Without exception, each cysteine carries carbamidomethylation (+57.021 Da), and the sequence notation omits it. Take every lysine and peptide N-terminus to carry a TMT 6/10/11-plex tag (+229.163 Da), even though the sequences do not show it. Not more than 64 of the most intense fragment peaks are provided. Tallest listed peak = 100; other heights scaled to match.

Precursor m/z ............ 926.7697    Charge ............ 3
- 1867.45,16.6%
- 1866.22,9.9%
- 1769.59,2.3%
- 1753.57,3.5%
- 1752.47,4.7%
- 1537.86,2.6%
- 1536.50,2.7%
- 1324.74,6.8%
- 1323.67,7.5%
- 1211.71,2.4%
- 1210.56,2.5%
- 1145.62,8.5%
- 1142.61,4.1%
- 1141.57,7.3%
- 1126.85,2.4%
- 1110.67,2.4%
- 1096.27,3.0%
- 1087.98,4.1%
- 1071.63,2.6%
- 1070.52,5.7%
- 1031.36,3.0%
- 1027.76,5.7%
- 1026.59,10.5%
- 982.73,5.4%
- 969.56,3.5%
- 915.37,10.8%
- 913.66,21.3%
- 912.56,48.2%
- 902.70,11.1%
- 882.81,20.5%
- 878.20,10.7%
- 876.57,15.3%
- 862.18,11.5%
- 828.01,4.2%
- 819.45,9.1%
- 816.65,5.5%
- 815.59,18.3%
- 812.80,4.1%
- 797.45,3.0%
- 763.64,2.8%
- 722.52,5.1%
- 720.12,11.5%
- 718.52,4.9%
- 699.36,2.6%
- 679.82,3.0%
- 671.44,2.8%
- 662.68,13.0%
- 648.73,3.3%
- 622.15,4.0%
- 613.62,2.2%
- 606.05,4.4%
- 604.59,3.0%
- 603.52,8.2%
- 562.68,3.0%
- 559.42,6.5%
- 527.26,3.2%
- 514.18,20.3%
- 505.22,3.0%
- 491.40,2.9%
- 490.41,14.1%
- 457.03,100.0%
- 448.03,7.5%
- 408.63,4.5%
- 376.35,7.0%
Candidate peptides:
1. SLEYCSTAS(ph)IDSENPPDLNK	75%
2. SLEYCSTASIDS(ph)ENPPDLNK	20%
Protein: DNA-dependent protein kinase catalytic subunit (PRKDC, P78527)
Location: 3010-3029
Taxon: Homo sapiens
Measured neutral mass: 2777.287 Da
What each peak is, taking the likeliest candidate: 376.35 y1; 457.03 y6^2; 490.41 y2; 491.40 y2 iso1; 514.18 y7^2; 559.42 b3; 603.52 y3; 604.59 y3 iso1; 622.15 y9^2; 662.68 b10-H3PO4^2; 718.52 y4; 720.12 b11-H3PO4^2; 722.52 b4; 763.64 b12-H3PO4^2; 797.45 y5-H2O; 815.59 y5; 816.65 y5 iso1; 819.45 y12^2; 828.01 b13-H3PO4^2; 912.56 y6; 913.66 y6 iso1; 969.56 b6; 982.73 b15^2; 1026.59 y7; 1027.76 y7 iso1; 1070.52 b7; 1071.63 b7 iso1; 1096.27 b18-H3PO4^2; 1110.67 y17^2; 1141.57 b8; 1142.61 b8 iso1; 1210.56 b9-H3PO4; 1323.67 b10-H3PO4; 1324.74 b10-H3PO4 iso1

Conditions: In terms of species, the sample is from Homo sapiens. Conditions of this sample: strain: ALL-5 primary acute lymphoblastic leukemia cells; material: cells (G1 phase, elutriated); health: acute lymphoblastic leukemia; medium: Iscove's Modified Dulbecco's Medium with supplements; extract: phosphopeptide enriched (TiO2 and Fe-NTA). Enzyme: trypsin. Acquisition instrument: Orbitrap Fusion Lumos. Fragment masses are of low resolution, good to about 0.5 m/z.